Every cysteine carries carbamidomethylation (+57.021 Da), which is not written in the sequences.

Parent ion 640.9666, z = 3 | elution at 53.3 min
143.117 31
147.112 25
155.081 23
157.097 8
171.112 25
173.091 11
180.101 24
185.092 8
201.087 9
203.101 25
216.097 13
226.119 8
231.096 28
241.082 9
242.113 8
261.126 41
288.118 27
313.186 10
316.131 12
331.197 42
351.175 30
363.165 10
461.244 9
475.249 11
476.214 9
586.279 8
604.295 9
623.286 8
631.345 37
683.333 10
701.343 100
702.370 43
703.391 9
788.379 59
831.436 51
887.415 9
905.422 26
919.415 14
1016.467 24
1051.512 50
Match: DKTESVTSGPMSPEGSPSK, 0.99
Calculated monoisotopic mass: 1919.8782 Da
Error: -0.1 ppm
Intensity explained: 56%
Backbone bonds with an ion: 9 of 18
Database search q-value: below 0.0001
Species: Macaca mulatta
Measured neutral mass: 1919.878 Da
Order not fixed by the main ion series: D1-T3, E4-G9, G15-S16, P17-S18
Peak identities:
147.11	y1
155.08	int GP
157.10	y3-18^2+
173.09	b3^2+
185.09	int SP
203.10	int TE-28
226.12	b2-18
231.10	int TE
242.11	int SGP
313.19	y3-18
316.13	int PMS
331.20	y3
351.18	y7^2+
475.25	y5
586.28	y6-18
604.30	y6
683.33	y7-18
701.34	y7
788.38	y8
887.42	b9-18
905.42	b9
919.42	y9
1016.47	y10

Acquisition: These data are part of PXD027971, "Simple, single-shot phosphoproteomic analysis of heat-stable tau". Organisms in this study: Macaca mulatta and Rattus norvegicus. Experimental condition: material: dorsolateral prefrontal cortex; time: 19.5 years of age; age group: aged, low tau phosphorylation; extract: heat-stable fraction, total lysate (unenriched). Proteins were subjected to digestion with trypsin. The instrument was Q Exactive.